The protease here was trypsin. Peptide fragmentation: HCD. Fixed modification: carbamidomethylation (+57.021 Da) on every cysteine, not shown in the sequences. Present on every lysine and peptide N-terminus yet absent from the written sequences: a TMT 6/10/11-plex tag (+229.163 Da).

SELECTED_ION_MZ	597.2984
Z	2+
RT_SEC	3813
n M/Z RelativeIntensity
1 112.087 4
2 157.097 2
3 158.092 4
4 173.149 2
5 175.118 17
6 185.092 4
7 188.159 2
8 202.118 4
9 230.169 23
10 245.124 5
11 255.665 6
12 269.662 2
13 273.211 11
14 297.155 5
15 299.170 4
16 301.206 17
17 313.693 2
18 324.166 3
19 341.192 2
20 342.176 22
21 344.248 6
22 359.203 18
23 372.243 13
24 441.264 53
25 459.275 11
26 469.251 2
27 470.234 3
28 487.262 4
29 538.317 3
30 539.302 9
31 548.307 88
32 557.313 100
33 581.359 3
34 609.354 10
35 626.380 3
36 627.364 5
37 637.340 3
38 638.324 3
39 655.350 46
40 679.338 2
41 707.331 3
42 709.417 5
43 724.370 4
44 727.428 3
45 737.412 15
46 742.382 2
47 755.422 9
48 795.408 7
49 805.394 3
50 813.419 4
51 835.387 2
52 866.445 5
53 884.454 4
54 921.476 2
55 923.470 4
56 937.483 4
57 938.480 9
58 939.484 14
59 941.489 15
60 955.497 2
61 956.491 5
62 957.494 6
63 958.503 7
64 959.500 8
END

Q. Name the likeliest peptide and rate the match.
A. {"AAS[+79.9663]PAQPSR": 0.99}

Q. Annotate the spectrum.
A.
  112.087 imm. R-NH3
  157.097 internal PS-CO
  158.092 y1-NH3
  175.118 y1
  185.092 internal PS
  230.169 cleaved tag
  245.124 y2-NH3
  273.211 a1
  297.155 internal PAQ
  301.206 b1
  341.192 y3-H2O
  342.176 y3-NH3
  344.248 a2
  359.203 y3
  372.243 b2
  441.264 b3-H3PO4
  469.251 y4-H2O
  470.234 y4-NH3
  487.262 y4
  538.317 b4-H3PO4
  548.307 precursor-H3PO4++
  609.354 b5-H3PO4
  637.340 y6-H2O
  638.324 y6-NH3
  655.350 y6
  679.338 a5
  707.331 b5
  724.370 y7-H3PO4
  737.412 b6-H3PO4
  795.408 y8-H3PO4
  835.387 b6